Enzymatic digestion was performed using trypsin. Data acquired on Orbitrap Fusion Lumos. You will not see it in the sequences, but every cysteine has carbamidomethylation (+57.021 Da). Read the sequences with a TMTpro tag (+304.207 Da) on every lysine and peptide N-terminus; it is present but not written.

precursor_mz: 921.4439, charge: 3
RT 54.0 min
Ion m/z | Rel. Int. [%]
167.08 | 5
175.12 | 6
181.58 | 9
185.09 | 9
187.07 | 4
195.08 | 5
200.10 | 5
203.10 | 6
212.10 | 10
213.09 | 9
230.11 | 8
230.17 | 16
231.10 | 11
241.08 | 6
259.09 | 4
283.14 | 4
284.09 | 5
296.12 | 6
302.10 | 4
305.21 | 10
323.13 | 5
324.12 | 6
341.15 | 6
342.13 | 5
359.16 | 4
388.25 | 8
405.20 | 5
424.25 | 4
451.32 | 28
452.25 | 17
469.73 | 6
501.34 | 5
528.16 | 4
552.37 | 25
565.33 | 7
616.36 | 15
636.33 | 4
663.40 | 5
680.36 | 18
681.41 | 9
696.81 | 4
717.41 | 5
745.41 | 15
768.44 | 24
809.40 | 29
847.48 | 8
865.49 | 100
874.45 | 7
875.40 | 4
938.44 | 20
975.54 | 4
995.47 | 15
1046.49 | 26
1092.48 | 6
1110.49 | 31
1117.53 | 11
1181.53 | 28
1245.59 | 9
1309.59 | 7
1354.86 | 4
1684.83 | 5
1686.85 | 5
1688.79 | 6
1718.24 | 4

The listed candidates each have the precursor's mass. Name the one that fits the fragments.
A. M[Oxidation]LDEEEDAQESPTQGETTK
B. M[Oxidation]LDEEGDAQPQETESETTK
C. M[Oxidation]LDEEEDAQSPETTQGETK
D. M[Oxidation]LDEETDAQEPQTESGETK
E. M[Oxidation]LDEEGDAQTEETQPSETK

Candidate E, M[Oxidation]LDEEGDAQTEETQPSETK.

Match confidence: very strong
Explained peaks:
451.32  y1
552.37  y2
681.41  y3
768.44  y4
865.49  y5
452.25  b1
565.33  b2
680.36  b3
809.40  b4
938.44  b5
995.47  b6
1110.49  b7
1181.53  b8
1309.59  b9
663.40  y3-H2O
847.48  y5-H2O
424.25  y5-H2O(2+)
975.54  y6-H2O
501.34  b2-CH4SO
616.36  b3-CH4SO
745.41  b4-CH4SO
874.45  b5-CH4SO
1046.49  b7-CH4SO
1092.48  b7-H2O
1117.53  b8-CH4SO
1245.59  b9-CH4SO
167.08  int. PS-H2O
185.09  int. PS
187.07  int. EG
200.10  int. AQ
203.10  int. TE-CO
212.10  int. QT-H2O
213.09  int. TE-H2O
230.11  int. QT
231.10  int. TE
241.08  int. EE-H2O
259.09  int. EE
284.09  int. EGD-H2O
302.10  int. EGD
341.15  int. QTE-H2O
359.16  int. QTE
305.21  cleaved tag